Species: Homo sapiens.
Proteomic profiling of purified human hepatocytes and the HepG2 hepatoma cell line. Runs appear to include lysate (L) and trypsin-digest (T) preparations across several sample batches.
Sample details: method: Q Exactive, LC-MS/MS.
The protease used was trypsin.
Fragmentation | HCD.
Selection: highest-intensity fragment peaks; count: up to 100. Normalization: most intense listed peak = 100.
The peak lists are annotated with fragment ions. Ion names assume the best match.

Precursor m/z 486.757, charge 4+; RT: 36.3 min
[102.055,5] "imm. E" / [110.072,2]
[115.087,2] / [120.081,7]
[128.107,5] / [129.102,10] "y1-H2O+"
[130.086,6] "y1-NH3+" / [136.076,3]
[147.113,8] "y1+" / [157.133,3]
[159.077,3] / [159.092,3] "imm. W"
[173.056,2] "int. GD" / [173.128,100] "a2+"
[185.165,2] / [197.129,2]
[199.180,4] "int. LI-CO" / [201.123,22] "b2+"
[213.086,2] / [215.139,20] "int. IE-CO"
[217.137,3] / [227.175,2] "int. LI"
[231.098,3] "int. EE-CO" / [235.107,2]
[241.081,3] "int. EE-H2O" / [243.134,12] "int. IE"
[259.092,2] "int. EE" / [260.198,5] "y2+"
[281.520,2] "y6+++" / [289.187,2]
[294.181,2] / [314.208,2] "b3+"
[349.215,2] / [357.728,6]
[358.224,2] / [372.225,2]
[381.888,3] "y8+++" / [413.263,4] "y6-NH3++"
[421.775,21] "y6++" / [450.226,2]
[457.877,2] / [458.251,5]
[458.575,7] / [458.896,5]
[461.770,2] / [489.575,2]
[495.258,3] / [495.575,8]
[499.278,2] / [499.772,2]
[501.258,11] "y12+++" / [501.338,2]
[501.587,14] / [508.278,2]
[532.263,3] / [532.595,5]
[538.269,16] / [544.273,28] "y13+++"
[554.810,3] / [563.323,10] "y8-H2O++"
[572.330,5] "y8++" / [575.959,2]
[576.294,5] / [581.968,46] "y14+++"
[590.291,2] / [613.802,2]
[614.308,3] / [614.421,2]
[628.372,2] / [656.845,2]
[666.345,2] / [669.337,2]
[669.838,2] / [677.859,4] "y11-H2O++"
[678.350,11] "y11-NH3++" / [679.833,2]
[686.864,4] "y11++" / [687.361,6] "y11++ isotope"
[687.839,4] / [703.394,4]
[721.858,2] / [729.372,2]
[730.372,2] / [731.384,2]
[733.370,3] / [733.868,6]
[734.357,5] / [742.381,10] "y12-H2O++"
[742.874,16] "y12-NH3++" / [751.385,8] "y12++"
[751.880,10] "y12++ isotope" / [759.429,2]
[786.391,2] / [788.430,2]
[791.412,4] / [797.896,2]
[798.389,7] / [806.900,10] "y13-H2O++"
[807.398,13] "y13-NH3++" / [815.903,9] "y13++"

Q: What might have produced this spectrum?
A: SLIEEGGDWDRRNRLK, very high

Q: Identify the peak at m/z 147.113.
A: That's y1+ at m/z 147.113, in other words the last residue (K), charge 1+.